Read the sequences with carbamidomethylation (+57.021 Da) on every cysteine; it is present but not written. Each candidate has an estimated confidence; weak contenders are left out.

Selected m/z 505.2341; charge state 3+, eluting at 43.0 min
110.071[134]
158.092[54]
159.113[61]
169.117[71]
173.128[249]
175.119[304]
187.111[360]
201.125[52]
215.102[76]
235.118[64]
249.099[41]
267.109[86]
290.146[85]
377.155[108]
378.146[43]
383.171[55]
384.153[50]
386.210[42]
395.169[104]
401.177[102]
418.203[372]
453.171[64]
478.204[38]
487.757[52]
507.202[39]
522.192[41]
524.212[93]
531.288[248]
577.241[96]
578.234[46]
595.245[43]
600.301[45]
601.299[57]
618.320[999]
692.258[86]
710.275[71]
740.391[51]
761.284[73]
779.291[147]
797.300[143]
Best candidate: EQHEADSVSLQDR (almost certain)
Theoretical neutral mass: 1512.6805 Da
Mass error: +0.0 ppm
Intensity explained: 77%
Backbone bonds with an ion: 10 of 12
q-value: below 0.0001
Species: Streptococcus pneumoniae
Explained peaks: immonium H at 110.071 | y1-NH3 at 158.092 | internal SL-CO at 173.128 | y1 at 175.119 | internal SL at 201.125 | internal HE-H2O at 249.099 | internal HE at 267.109 | y2 at 290.146 | b3-H2O at 377.155 | b3-NH3 at 378.146 | b3 at 395.169 | y3-NH3 at 401.177 | y3 at 418.203 | internal HEAD at 453.171 | b4 at 524.212 | y4 at 531.288 | b5-H2O at 577.241 | b5 at 595.245 | y5-H2O at 600.301 | y5-NH3 at 601.299 | y5 at 618.320 | b6-H2O at 692.258 | b6 at 710.275 | b7-H2O at 779.291 | b7 at 797.300

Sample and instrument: Species in the dataset: Streptococcus pneumoniae TIGR4 and Streptococcus pneumoniae D39. Digested with trypsin. For these measurements the instrument was Q Exactive HF.